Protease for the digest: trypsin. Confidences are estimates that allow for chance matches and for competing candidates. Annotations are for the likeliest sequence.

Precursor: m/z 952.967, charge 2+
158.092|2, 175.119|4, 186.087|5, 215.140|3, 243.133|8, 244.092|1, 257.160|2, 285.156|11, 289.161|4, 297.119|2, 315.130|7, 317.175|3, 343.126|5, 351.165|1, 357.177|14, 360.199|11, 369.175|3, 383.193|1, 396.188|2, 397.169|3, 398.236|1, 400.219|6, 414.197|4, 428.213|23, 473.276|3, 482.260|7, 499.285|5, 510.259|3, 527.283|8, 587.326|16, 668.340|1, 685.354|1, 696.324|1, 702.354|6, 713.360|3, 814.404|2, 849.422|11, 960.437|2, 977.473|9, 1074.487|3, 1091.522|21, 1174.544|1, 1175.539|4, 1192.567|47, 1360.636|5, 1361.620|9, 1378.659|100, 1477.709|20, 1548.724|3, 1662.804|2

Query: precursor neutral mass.
The calculation (m/z − 1.00728) × 2 returns 1903.919 Da.

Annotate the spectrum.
[(175.119, "y1 +R"), (289.161, "y2 +N"), (360.199, "y3 +A"), (473.276, "y4 +I"), (587.326, "y5 +N"), (702.354, "y6 +D"), (849.422, "y7 +F"), (977.473, "y8 +Q"), (1091.522, "y9 +N"), (1192.567, "y10 +T"), (1378.659, "y11 +W"), (1477.709, "y12 +V"), (1662.804, "y14 +NA"), (243.133, "b2 +LE"), (357.177, "b3 +N"), (428.213, "b4 +A"), (527.283, "b5 +V"), (713.360, "b6 +W"), (814.404, "b7 +T"), (158.092, "y1-NH3"), (1074.487, "y9-NH3"), (1174.544, "y10-H2O"), (1175.539, "y10-NH3"), (1360.636, "y11-H2O"), (1361.620, "y11-NH3"), (510.259, "b5-NH3"), (696.324, "b6-NH3"), (215.140, "a2"), (400.219, "a4"), (499.285, "a5"), (186.087, "int. NA"), (244.092, "int. EN"), (285.156, "int. NAV"), (297.119, "int. ENA-H2O"), (315.130, "int. ENA"), (414.197, "int. ENAV")]

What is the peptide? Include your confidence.
LENAVWTNQFDNIANR, probability 99%

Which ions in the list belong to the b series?
b2, b3, b4, b5, b6 and b7.

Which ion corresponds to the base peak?
That peak, m/z 1378.659, is y11: the last 11 residues (WTNQFDNIANR), charge 1+.

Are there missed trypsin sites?
None present.